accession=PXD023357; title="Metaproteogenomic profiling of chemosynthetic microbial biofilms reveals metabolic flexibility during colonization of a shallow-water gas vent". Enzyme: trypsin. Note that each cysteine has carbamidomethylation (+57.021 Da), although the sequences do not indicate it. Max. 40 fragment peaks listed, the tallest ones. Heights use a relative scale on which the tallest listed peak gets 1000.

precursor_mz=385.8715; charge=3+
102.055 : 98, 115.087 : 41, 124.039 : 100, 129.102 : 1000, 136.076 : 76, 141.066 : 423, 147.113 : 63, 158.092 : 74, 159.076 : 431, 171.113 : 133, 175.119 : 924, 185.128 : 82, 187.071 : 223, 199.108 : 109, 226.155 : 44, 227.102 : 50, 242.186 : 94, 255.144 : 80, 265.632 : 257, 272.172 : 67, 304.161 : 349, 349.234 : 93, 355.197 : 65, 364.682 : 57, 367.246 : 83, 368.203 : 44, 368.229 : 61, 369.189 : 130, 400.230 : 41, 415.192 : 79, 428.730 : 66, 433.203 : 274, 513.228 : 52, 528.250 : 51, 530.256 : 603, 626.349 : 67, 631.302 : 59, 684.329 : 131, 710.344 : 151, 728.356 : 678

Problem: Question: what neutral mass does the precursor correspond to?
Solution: 1154.593 Da, from (m/z − 1.00728) × 3.

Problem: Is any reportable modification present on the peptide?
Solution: None.

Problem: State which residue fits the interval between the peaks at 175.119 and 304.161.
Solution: That is a gap of 129.042, so it matches glutamate (E) (residue mass 129.043).

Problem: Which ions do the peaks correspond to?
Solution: 175.119 y1; 304.161 y2; 433.203 y3; 530.256 y4; 265.632 y4²⁺; 631.302 y5; 728.356 y6; 364.682 y6²⁺; 428.730 y7²⁺; 187.071 b2; 626.349 b6; 158.092 y1-NH3; 415.192 y3-H2O; 513.228 y4-NH3; 710.344 y6-H2O; 159.076 a2; 171.113 int(PT-CO); 199.108 int(PT); 226.155 int(KP); 227.102 int(PE); 242.186 int(IK); 102.055 E immonium

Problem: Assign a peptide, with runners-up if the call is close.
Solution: GEIKPTPEER
Certainty: secure
Close rivals: none close

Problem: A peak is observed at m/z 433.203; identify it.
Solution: The identity of the m/z 433.203 peak is y3: the last 3 residues (EER), charge 1+.

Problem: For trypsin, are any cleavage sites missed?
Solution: It has none.

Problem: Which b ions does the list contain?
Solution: b2 and b6.

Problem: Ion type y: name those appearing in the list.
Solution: y1, y2, y3, y4, y5, y6 and y7.